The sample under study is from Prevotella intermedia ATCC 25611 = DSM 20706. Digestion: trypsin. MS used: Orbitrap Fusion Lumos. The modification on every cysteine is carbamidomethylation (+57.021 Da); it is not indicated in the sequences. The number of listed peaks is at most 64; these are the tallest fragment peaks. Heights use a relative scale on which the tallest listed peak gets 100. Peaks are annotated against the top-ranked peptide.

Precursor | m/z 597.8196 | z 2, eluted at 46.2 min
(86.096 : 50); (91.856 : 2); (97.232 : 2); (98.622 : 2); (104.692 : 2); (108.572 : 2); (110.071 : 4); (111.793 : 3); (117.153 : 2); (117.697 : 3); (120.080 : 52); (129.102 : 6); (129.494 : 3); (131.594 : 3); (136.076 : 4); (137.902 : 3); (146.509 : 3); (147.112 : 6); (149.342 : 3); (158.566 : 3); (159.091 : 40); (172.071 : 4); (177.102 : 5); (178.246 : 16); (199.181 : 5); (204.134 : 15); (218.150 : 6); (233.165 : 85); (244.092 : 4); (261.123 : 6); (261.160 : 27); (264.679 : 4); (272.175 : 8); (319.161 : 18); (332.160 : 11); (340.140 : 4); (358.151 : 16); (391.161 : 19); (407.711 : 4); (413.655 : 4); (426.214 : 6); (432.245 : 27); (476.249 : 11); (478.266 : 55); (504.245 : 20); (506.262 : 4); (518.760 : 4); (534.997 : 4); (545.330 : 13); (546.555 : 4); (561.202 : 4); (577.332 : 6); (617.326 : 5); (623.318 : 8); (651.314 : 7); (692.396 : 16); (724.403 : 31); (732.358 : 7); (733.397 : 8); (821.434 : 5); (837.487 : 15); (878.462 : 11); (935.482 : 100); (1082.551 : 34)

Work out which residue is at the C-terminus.
The residue is lysine (K).

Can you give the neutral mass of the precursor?
The neutral mass is 1193.625 Da, from (m/z − 1.00728) × 2.

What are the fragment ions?
y1 +K (147.112) | y2 +A (218.150) | y4 +PY (478.266) | y5 +V (577.332) | y6 +F (724.403) | y7 +I (837.487) | b2 +GN (172.071) | b3 +W (358.151) | y1-H2O (129.102) | b3-H2O (340.140) | internal-PYA (332.160) | Imm-L/I (86.096) | Imm-F (120.080) | Imm-Y (136.076) | Imm-W (159.091)

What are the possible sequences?
* GNWIFVPYAK | 99%
Probable co-eluting peptide: IFGGEFIIDGK (2+), giving y2 (204.134) | b2 (261.160) | y3 (319.161) | y4 (432.245) | b5 (504.245) | y5 (545.330) | b6 (651.314) | y6 (692.396) | y7 (821.434) | y8 (878.462) | y9 (935.482) | y10 (1082.551)